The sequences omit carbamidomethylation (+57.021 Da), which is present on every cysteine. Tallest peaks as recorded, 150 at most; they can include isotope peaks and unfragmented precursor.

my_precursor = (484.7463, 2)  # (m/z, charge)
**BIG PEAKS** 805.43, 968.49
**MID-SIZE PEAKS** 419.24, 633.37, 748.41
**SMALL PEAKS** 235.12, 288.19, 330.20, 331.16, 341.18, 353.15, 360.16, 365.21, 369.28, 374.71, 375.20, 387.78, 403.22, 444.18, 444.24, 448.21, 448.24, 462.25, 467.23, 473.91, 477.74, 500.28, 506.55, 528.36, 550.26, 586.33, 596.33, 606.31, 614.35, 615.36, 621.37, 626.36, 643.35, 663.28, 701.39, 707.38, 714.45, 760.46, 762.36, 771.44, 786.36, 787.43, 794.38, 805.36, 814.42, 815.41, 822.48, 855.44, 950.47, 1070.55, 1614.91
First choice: YGDK(hib)MLR [90%]
Formula: C42H69N11O13S
Share of listed intensity explained: 71%
Cleavages seen: 5 of 6
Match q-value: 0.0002
From protein: Eukaryotic translation initiation factor 3 subunit L (Eif3l, Q8QZY1)
Residues whose order the peaks leave open: M5-L6
Peaks accounted for: 374.71 -> y5^2, 403.22 -> y6^2, 419.24 -> y3, 550.26 -> b4, 615.36 -> y4-H2O, 633.37 -> y4, 663.28 -> b5-H2O, 748.41 -> y5, 787.43 -> y6-H2O, 794.38 -> b6, 805.43 -> y6, 968.49 -> precursor

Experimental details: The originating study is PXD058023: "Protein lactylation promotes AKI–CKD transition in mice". The specimen is from Mus musculus. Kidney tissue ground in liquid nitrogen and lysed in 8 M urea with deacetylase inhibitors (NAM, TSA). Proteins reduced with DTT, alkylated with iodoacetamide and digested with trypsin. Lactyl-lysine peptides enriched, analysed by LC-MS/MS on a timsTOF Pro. The sample: material: kidney. enzyme=trypsin. Which instrument? timsTOF Pro. Fragment m/z values are singly charged equivalents where a charge could be assigned, and as recorded otherwise.